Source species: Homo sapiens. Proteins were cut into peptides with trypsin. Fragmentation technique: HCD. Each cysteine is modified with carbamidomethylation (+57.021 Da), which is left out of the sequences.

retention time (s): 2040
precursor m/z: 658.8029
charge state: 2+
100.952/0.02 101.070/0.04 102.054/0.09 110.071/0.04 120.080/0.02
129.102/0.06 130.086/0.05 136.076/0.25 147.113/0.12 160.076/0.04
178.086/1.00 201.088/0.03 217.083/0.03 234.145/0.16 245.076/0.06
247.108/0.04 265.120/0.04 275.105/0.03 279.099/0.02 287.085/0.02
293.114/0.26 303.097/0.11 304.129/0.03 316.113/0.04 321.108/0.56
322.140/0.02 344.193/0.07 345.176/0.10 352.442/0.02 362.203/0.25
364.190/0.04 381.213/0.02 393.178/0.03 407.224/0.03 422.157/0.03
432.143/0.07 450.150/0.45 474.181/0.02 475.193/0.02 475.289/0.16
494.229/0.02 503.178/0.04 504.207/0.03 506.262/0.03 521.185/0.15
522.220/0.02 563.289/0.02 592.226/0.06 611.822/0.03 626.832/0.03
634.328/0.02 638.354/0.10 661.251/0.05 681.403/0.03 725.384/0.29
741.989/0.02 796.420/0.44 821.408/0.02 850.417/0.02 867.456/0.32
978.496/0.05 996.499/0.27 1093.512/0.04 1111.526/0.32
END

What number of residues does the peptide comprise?
Residue count: 11.

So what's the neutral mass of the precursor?
The neutral mass is 1315.591 Da, from (m/z − 1.00728) × 2.

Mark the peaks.
101.070 (imm. Q) | 102.054 (imm. E) | 129.102 (y1-H2O) | 130.086 (y1-NH3) | 136.076 (imm. Y) | 147.113 (y1) | 178.086 (a1) | 201.088 (internal-EA) | 217.083 (internal-DE-CO) | 234.145 (y2) | 245.076 (internal-DE) | 293.114 (a2) | 303.097 (b2-H2O) | 304.129 (internal-ASY-H2O) | 316.113 (internal-DEA) | 321.108 (b2) | 322.140 (internal-ASY) | 344.193 (y3-H2O) | 345.176 (y3-NH3) | 362.203 (y3) | 393.178 (internal-AASY) | 422.157 (a3) | 432.143 (b3-H2O) | 450.150 (b3) | 475.289 (y4) | 503.178 (b4-H2O) | 521.185 (b4) | 592.226 (b5) | 638.354 (y5) | 661.251 (b6-H2O) | 725.384 (y6) | 796.420 (y7) | 867.456 (y8) | 978.496 (y9-H2O) | 996.499 (y9) | 1093.512 (y10-H2O) | 1111.526 (y10)

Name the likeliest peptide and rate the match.
(+42.01)-YDEAASYIQSK
Posterior probability: 0.99

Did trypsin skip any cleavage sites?
Zero missed sites.

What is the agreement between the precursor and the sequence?
Theory gives m/z 658.8039; the error is then -1.5 ppm.

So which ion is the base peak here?
The signal at m/z 178.086 is annotated a1: the first residue (Y), charge 1+, minus CO.

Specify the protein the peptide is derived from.
Guanine nucleotide-binding protein G(i) subunit alpha-2 (GNAI2, P04899), residues 297 to 307.